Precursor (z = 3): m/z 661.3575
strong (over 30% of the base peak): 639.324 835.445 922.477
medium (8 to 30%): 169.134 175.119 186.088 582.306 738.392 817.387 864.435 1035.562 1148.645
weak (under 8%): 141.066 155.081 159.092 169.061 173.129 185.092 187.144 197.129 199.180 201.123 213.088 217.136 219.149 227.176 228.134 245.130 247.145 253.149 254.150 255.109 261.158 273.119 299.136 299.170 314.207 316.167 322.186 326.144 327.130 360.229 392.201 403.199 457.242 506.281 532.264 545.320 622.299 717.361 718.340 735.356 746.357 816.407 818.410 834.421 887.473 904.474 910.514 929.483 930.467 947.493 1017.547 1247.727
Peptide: ANSAMLFVILSPVGPYFR [high]
Modifications: none | Chemical formula: C94H144N22O23S | Theoretical neutral mass: 1981.0495 Da | Mass error: +0.6 ppm | Intensity explained: 84% | Backbone bonds with an ion: 12 of 17 | From protein: Branched-chain-amino-acid aminotransferase (v1g246094, A7SLW1) | Taxon: Nematostella vectensis
Explained peaks:
ion	m/z
int. GP	155.081
b2-17	169.061
int. PV-28	169.134
int. LS-28	173.129
y1	175.119
int. SP	185.092
b2	186.088
int. PV	197.129
int. IL-28	199.180
int. LS	201.123
int. ML-28	217.136
int. FV-28	219.149
int. IL	227.176
int. ML	245.130
int. FV	247.145
int. PVG	254.150
b3-18	255.109
int. LF	261.158
b3	273.119
int. ILS	314.207
int. AML	316.167
y2	322.186
b4-18	326.144
b4-17	327.130
int. LFV	360.229
int. MLF	392.201
int. SAML	403.199
y4	582.306
y5-17	622.299
y5	639.324
b7	735.356
y6	738.392
b8-18	816.407
b8-17	817.387
b8	834.421
y7	835.445
y8-18	904.474
y8	922.477
b9-18	929.483
b9-17	930.467
b9	947.493
y9-18	1017.547
y9	1035.562
y10	1148.645

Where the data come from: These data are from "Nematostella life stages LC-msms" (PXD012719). Biological source: Nematostella vectensis. Peptides were generated by digestion with trypsin. The peptides were measured on Q Exactive. Fragment peaks have been charge-reduced to 1+ wherever their charge could be determined.